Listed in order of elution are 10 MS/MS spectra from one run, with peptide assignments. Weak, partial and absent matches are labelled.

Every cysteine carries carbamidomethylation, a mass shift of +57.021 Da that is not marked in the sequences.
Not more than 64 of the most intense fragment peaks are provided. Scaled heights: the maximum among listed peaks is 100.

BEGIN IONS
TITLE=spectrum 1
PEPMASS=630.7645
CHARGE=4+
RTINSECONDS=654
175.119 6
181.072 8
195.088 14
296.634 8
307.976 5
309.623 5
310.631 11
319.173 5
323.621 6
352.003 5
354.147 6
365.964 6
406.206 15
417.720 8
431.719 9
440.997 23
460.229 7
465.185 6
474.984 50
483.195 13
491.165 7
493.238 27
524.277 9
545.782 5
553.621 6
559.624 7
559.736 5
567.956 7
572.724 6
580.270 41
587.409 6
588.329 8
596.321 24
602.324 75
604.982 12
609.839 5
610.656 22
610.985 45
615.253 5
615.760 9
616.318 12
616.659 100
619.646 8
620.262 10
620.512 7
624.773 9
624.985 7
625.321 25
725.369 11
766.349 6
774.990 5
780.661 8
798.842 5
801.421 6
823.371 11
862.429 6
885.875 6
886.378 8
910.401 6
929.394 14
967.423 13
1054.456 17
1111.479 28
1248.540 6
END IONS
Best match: not identified

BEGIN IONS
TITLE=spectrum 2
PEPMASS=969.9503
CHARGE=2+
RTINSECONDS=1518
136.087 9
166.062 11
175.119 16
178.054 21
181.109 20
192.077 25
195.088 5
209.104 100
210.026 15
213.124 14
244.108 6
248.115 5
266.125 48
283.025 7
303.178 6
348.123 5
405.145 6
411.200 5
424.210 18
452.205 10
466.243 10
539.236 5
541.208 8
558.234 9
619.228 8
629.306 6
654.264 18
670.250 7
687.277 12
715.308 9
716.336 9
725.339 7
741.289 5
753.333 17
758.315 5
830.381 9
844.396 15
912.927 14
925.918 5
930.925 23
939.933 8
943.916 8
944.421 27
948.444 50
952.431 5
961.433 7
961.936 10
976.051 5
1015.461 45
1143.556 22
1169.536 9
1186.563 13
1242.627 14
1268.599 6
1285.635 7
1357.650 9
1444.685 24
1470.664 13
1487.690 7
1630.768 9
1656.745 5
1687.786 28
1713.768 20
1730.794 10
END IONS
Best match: AHGWSDVK[Carbamyl]ANNSYYQR
Estimated probability: 0.90
Modifications: carbamylation on K8; Molecular formula: C84H119N27O27; Matched intensity: 54%
Assigned peaks: {"y1": 175.119, "y2": 303.178, "y3": 466.243, "y4": 629.306, "y5": 716.336, "y6": 830.381, "y7": 944.421, "y8": 1015.461, "y9": 1186.563, "y10": 1285.635, "y12": 1487.690, "y14": 1730.794, "b2": 209.104, "b3": 266.125, "b4": 452.205, "b5": 539.236, "b6": 654.264, "b7": 753.333, "y9-NH3": 1169.536, "y10-NH3": 1268.599, "y12-NH3": 1470.664, "y13-NH3": 1656.745, "y14-NH3": 1713.768, "y15-NH3++": 925.918, "b3-H2O": 248.115, "a2": 181.109, "a4": 424.210, "a7": 725.339, "prec-NH3++": 961.433, "HG internal": 195.088, "GW internal": 244.108, "prec-NH3++ M+1": 961.936}

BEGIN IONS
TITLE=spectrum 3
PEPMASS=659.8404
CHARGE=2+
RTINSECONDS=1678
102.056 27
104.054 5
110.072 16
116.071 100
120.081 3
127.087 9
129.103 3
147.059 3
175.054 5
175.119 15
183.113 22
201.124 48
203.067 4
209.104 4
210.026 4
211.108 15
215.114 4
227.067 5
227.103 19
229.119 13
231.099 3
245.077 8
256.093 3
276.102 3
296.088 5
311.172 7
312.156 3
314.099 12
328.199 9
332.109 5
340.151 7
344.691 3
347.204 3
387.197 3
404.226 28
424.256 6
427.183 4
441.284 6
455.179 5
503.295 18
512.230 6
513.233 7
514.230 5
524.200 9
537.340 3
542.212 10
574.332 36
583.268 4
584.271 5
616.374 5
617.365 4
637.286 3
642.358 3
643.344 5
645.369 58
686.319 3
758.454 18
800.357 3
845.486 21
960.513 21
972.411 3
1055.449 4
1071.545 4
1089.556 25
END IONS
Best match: EVEDSLAAVGTAR selected as M+1
Estimated probability: 0.99
Modifications: none; Molecular formula: C54H92N16O22; Matched intensity: 56%
Assigned peaks: {"y1": 175.119, "y3": 347.204, "y4": 404.226, "y5": 503.295, "y6": 574.332, "y7": 645.369, "y8": 758.454, "y9": 845.486, "y10": 960.513, "y11": 1089.556, "b2": 229.119, "y4-NH3": 387.197, "y11-H2O": 1071.545, "b2-H2O": 211.108, "b3-H2O": 340.151, "b4-H2O": 455.179, "b5-H2O": 542.212, "a1": 102.056, "a2": 201.124, "DS internal": 203.067, "ED-H2O internal": 227.067, "ED internal": 245.077, "EDS-H2O internal": 314.099, "EDS internal": 332.109}

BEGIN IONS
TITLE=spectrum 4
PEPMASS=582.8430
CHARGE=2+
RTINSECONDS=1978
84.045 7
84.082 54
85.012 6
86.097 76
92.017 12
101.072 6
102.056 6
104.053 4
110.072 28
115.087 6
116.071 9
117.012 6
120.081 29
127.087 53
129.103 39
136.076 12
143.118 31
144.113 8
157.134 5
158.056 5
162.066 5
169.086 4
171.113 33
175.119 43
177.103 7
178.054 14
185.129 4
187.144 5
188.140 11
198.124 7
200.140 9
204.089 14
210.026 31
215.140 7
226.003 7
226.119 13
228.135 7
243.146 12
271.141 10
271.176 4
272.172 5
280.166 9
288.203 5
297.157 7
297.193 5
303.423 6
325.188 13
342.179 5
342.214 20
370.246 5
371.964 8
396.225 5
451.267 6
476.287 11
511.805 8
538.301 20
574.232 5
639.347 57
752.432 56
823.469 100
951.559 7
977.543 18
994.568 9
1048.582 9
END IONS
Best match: VAK[Carbamyl]ALTSYIR
Estimated probability: 0.80
Other possibilities: [Carbamyl]-VAKALTSYIR - 0.10
These differ only in where the modification sits.
Assigned peaks, assuming the first: {"y1": 175.119, "y2": 288.203, "y3": 451.267, "y4": 538.301, "y5": 639.347, "y6": 752.432, "y7": 823.469, "y8": 994.568, "b2": 171.113, "b3": 342.214, "y2-NH3": 271.176, "y8-NH3": 977.543, "y9-NH3": 1048.582, "b3-NH3": 325.188, "b4-NH3": 396.225, "a2": 143.118, "AL-CO internal": 157.134, "AL internal": 185.129, "LT-CO internal": 187.144, "LT internal": 215.140, "AK[Carbamyl] internal": 243.146, "imm(L/I)": 86.097, "imm(Y)": 136.076}

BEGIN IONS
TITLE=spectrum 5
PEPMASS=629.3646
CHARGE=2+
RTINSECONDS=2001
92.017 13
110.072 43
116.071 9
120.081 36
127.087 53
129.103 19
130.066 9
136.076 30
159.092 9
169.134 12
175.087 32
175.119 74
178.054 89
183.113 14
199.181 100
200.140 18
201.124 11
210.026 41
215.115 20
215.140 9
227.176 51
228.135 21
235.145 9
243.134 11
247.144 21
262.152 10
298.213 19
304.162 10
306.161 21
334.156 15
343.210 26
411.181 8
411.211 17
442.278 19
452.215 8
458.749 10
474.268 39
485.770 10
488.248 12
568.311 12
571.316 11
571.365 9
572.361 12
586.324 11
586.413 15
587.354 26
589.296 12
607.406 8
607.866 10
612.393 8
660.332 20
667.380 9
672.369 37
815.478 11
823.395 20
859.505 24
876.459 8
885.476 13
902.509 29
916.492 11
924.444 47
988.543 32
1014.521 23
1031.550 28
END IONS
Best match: LLESGK[Carbamyl]LGIER
Estimated probability: 0.90
Modifications: carbamylation on K6; Molecular formula: C54H96N16O18; Matched intensity: 28%
Assigned peaks: {"y1": 175.119, "y2": 304.162, "y4": 474.268, "y5": 587.354, "y7": 815.478, "y8": 902.509, "y9": 1031.550, "b2": 227.176, "y8-NH3": 885.476, "y9-NH3": 1014.521, "a2": 199.181}

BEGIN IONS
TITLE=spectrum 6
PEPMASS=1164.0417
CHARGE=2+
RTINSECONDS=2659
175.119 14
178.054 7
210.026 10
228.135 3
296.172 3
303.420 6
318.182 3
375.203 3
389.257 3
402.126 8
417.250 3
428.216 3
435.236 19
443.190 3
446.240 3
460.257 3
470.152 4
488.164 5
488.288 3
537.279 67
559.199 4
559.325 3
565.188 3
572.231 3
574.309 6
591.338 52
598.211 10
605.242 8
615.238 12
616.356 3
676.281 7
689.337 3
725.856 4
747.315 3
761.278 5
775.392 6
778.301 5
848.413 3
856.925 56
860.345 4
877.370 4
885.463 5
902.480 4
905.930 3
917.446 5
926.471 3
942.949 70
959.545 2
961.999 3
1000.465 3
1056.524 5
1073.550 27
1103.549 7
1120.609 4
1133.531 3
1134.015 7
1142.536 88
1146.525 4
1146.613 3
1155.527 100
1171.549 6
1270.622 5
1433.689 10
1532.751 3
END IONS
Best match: [Carbamyl]-GINDGDYVYVDGNPVDRPYR
Estimated probability: 0.40
Assigned peaks: {"y1": 175.119, "y3": 435.236, "y4": 591.338, "y7": 902.480, "y9": 1073.550, "y12++": 725.856, "y13++": 775.392, "y14++": 856.925, "y16++": 942.949, "y17++": 1000.465, "b4": 443.190, "b6": 615.238, "b7": 778.301, "b8": 877.370, "y4-NH3": 574.309, "y5-NH3": 689.337, "y7-NH3": 885.463, "y9-NH3": 1056.524, "y10-NH3": 1171.549, "y11-NH3": 1270.622, "y12-NH3": 1433.689, "y13-NH3": 1532.751, "y14-NH3++": 848.413, "y15-NH3++": 905.930, "b6-NH3": 598.211, "b7-NH3": 761.278, "b8-NH3": 860.345, "prec-NH3++": 1155.527, "IN internal": 228.135, "NDGD internal": 402.126}

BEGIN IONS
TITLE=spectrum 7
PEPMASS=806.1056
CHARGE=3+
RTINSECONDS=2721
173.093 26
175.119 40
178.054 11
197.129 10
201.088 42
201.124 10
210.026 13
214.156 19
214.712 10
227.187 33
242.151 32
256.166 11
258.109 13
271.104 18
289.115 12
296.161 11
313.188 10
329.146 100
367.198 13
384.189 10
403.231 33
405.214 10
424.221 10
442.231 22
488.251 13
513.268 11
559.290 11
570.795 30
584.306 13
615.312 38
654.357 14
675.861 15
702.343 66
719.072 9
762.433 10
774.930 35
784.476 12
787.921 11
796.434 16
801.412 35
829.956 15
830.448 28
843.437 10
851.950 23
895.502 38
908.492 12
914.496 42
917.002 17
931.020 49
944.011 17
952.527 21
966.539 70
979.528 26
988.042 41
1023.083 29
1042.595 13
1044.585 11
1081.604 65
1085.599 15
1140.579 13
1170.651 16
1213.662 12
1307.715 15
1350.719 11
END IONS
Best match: AEQIAALQGLAHQK[Carbamyl]LVSPDVER
Estimated probability: 0.75
Assigned peaks: {"y1": 175.119, "y3": 403.231, "y5": 615.312, "y6": 702.343, "y7": 801.412, "y8": 914.496, "y9": 1085.599, "y10": 1213.662, "y11": 1350.719, "y11++": 675.861, "y14++": 796.434, "y16++": 917.002, "y17++": 952.527, "y18++": 988.042, "y19++": 1044.585, "b2": 201.088, "b3": 329.146, "b4": 442.231, "b5": 513.268, "b6": 584.306, "y14-NH3++": 787.921, "y15-NH3++": 851.950, "y16-NH3++": 908.492, "y17-NH3++": 944.011, "y18-NH3++": 979.528, "b4-H2O": 424.221, "a2": 173.093, "QI-CO internal": 214.156, "QI internal": 242.151, "IAA internal": 256.166, "EQ internal": 258.109, "QIA internal": 313.188}

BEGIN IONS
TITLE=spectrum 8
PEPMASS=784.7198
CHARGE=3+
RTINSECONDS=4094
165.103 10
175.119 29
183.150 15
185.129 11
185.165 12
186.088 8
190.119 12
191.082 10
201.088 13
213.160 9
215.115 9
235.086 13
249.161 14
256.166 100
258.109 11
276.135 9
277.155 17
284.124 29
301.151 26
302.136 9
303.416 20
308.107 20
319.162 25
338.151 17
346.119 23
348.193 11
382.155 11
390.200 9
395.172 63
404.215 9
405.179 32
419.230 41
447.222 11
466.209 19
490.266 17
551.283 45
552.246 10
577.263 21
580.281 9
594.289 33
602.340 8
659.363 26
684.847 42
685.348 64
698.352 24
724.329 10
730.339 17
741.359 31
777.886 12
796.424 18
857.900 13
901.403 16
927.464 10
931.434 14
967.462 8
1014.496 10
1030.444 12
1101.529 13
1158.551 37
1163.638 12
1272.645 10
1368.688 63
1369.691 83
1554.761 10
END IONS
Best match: ALAEYQ[Deamidated]TFLALVEGNPEEEAR selected as M+1
Estimated probability: 0.50
Assigned peaks: {"y1": 175.119, "y6": 730.339, "y8": 901.403, "y9": 1030.444, "b2": 185.129, "b3": 256.166}

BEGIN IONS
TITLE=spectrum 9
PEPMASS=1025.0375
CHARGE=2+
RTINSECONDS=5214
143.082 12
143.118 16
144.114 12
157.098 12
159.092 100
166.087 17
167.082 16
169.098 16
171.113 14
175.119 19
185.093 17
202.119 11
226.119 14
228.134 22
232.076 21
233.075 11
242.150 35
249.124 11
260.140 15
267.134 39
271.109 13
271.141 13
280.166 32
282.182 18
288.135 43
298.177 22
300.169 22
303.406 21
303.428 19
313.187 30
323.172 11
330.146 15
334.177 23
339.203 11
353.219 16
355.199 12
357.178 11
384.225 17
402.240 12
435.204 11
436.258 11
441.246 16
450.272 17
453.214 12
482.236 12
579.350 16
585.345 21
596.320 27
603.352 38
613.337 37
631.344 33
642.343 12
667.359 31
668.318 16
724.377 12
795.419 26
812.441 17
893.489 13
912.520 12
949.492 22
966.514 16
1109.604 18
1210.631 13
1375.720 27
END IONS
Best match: GIYPSLPALWQAGAK[Carbamyl]WTF
Estimated probability: 0.40
Assigned peaks: {"y1": 166.087, "y2": 267.134, "y3": 453.214, "b2": 171.113, "b3": 334.177, "b6": 631.344, "b9": 912.520, "y2-H2O": 249.124, "y3-H2O": 435.204, "b6-H2O": 613.337, "a2": 143.118, "a6": 603.352, "PSL-H2O internal": 280.166, "LPA internal": 282.182, "PSL internal": 298.177, "GAK[Carbamyl] internal": 300.169, "PSLPAL internal": 579.350, "PALWQ internal": 596.320, "PALWQA internal": 667.359, "imm(W)": 159.092}

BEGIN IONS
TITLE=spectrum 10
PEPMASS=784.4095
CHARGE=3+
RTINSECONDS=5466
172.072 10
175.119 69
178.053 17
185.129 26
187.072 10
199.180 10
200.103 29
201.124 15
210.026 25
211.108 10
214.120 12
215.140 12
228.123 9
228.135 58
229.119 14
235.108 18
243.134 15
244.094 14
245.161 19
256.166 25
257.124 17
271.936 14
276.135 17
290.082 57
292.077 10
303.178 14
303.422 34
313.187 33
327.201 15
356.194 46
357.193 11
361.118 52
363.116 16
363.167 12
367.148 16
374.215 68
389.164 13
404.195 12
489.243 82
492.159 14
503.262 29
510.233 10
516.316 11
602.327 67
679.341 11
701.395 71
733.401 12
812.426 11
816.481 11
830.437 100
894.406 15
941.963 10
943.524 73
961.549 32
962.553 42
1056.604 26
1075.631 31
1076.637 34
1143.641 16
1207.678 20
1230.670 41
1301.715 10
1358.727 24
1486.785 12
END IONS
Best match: [Carbamyl]-LAQFSFQQGASSLLEVLDAQR
Estimated probability: 0.85
Modifications: carbamylation on the N-terminus; Molecular formula: C103H163N29O34; Matched intensity: 60%
Assigned peaks: {"y1": 175.119, "y2": 303.178, "y3": 374.215, "y4": 489.243, "y5": 602.327, "y6": 701.395, "y7": 830.437, "y8": 943.524, "y9": 1056.604, "y10": 1143.641, "y11": 1230.670, "y12": 1301.715, "y13": 1358.727, "y14": 1486.785, "b2": 228.135, "b3": 356.194, "b4": 503.262, "y3-NH3": 357.193, "y7-H2O": 812.426, "DA internal": 187.072, "AQ internal": 200.103, "SL internal": 201.124, "EV-H2O internal": 211.108, "LE-CO internal": 215.140, "EV internal": 229.119, "FS internal": 235.108, "LE internal": 243.134, "QQ internal": 257.124, "QF internal": 276.135, "QFS internal": 363.167, "FQQ internal": 404.195, "QFSF internal": 510.233}

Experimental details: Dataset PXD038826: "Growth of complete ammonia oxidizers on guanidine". Sample source (organism): Candidatus Nitrospira inopinata. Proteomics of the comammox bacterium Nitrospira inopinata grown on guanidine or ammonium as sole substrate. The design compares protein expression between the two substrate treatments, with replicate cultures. The protease here was trypsin. Which instrument and fragmentation? Q Exactive HF and HCD.